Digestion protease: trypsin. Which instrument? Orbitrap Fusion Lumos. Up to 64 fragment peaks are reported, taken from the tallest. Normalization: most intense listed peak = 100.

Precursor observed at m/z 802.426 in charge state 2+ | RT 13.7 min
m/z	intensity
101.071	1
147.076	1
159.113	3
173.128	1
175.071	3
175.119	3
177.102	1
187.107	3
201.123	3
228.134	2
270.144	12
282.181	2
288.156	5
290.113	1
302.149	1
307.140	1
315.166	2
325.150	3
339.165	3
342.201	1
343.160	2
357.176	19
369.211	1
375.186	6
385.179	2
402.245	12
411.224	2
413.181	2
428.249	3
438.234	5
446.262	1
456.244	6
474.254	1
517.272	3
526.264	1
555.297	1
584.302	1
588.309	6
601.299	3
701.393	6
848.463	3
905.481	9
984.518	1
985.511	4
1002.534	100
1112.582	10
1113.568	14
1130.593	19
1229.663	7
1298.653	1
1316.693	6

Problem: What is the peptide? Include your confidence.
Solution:
* SSLSVQPGFLADLNR: 99%

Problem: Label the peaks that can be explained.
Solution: 175.119 y1; 402.245 y3; 517.272 y4; 588.309 y5; 701.393 y6; 848.463 y7; 905.481 y8; 1002.534 y9; 1130.593 y10; 1229.663 y11; 1316.693 y12; 175.071 b2; 288.156 b3; 375.186 b4; 474.254 b5; 984.518 y9-H2O; 985.511 y9-NH3; 1112.582 y10-H2O; 1113.568 y10-NH3; 270.144 b3-H2O; 357.176 b4-H2O; 456.244 b5-H2O; 584.302 b6-H2O; 1298.653 b13-NH3; 147.076 a2; 446.262 a5; 159.113 int(SV-CO); 173.128 int(SL-CO); 187.107 int(SV); 201.123 int(SL); 228.134 int(VQ); 302.149 int(PGF); 315.166 int(SVQ); 343.160 int(DLN); 428.249 int(LSVQ); 601.299 int(PGFLAD); 101.071 immonium Q

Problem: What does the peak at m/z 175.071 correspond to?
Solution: The identity of the m/z 175.071 peak is b2: the first 2 residues (SS), charge 1+.

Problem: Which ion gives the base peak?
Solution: m/z 1002.534 is labelled y9, which refers to the last 9 residues (PGFLADLNR), charge 1+.